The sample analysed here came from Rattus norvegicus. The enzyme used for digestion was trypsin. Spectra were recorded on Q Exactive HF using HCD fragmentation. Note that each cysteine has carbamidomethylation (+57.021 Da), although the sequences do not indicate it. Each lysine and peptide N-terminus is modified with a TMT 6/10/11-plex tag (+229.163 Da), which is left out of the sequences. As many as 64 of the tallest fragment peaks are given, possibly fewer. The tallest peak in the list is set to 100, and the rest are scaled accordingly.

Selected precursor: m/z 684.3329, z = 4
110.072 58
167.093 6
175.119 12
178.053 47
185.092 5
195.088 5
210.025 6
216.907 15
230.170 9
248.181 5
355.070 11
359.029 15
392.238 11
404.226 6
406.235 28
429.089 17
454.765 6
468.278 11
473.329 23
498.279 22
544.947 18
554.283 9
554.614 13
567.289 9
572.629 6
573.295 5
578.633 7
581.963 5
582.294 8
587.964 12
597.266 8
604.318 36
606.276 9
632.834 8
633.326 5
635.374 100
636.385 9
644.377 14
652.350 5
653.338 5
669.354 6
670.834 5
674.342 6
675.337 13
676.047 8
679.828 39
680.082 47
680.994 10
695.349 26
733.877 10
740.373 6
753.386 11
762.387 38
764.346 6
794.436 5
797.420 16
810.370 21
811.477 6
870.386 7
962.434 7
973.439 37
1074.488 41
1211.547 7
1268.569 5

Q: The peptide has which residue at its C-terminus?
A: Residue: arginine (R).

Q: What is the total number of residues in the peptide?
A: A total of 23 residues.

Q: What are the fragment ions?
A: y1 175.119, y3 404.226, y4 567.289, y5 695.349, y6 810.370, y7 973.439, y8 1074.488, y9 1211.547, y9^2 606.276, y10 1268.569, y13^2 764.346, y15^2 870.386, y17^2 962.434, b6^2 406.235, b7^2 454.765, b8^2 498.279, b10^2 604.318, b11^2 632.834, b13^2 733.877, b14^2 762.387, b15^3 554.283, b16^3 587.964, y9-H2O^2 597.266, b6-NH3 794.436, b12-H2O^2 674.342, b14-H2O^2 753.386, prec-H2O^4 679.828, prec-NH3^4 680.082, internal GH-CO 167.093, internal PS 185.092, internal GH 195.088, Imm-H 110.072, intact tag 230.170, b15^3 isotope 554.614

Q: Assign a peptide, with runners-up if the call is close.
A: RPGAAEPSPDGTTGHTYN(+0.98)QYTQR
Conf.: very high, 98%
Not ruled out: nothing close